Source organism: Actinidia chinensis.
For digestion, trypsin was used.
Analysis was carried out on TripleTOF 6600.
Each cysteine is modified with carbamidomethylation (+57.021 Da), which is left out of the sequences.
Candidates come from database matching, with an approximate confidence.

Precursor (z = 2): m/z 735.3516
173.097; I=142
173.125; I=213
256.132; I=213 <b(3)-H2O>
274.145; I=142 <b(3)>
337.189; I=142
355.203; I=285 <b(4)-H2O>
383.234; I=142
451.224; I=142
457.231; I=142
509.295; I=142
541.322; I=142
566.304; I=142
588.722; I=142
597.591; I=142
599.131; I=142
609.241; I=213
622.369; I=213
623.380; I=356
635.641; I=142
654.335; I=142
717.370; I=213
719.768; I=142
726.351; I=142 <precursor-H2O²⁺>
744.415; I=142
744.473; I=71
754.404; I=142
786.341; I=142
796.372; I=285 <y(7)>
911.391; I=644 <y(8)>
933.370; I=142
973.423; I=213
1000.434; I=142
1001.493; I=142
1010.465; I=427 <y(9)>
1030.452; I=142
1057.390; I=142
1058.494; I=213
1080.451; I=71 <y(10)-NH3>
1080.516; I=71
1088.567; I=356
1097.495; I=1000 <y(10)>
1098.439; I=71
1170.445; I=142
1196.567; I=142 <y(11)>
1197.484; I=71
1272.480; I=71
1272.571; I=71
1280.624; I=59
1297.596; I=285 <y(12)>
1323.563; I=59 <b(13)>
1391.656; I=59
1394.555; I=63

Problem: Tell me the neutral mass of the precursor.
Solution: In daltons, 1468.689, from (m/z − 1.00728) × 2.

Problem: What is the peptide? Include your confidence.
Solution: TATVSVDGDQFMAK
Certainty: 99%

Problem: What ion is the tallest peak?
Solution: The peak at m/z 1097.495 belongs to y(10), i.e. the last 10 residues (SVDGDQFMAK), charge 1+.

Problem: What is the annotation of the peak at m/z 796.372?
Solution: The peak at m/z 796.372 comes from y(7), that is, the last 7 residues (GDQFMAK), charge 1+.

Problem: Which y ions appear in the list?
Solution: y7, y8, y9, y10, y11 and y12.